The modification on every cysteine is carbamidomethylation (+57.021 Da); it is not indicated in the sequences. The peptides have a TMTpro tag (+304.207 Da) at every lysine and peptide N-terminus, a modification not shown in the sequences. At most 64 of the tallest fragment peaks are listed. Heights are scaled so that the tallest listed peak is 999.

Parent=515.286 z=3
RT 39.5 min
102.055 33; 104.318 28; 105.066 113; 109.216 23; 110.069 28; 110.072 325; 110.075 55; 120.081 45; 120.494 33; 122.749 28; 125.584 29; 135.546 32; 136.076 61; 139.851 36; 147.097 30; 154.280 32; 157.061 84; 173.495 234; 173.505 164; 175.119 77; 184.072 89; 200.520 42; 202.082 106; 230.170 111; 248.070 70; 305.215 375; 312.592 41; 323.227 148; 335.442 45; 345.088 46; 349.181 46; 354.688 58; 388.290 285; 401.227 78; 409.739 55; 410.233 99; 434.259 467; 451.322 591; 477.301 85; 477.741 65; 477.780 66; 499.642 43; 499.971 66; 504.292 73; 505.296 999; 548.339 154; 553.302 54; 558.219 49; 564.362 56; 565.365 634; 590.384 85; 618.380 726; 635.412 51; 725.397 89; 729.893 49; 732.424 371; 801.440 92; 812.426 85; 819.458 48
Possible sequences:
  EALNSCNK (99%)
Molecular formula: C52[13C]14H112N14[15N]4O21S
Monoisotopic mass: 1542.8321 Da
Explained intensity: 63%
Backbone bonds with an ion: 7 of 7
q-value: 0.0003
Neutral mass: 1542.836 Da
Order not shown by the fragments: none
Ions assigned:
102.06	immonium E
184.07	int. NS-H2O
202.08	int. NS
248.07	int. SC
305.22	tag ion
354.69	y3-NH3++
434.26	b1
451.32	y1
477.30	a2
505.30	b2
548.34	y2-NH3
565.37	y2
590.38	a3
618.38	b3
725.40	y3
732.42	b4
801.44	b5-H2O
812.43	y4
819.46	b5

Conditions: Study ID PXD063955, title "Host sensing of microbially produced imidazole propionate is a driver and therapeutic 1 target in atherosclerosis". Species sampled: Mus musculus. Proteins were proteolysed with trypsin. Precursors were fragmented using HCD; instrument: Orbitrap Fusion.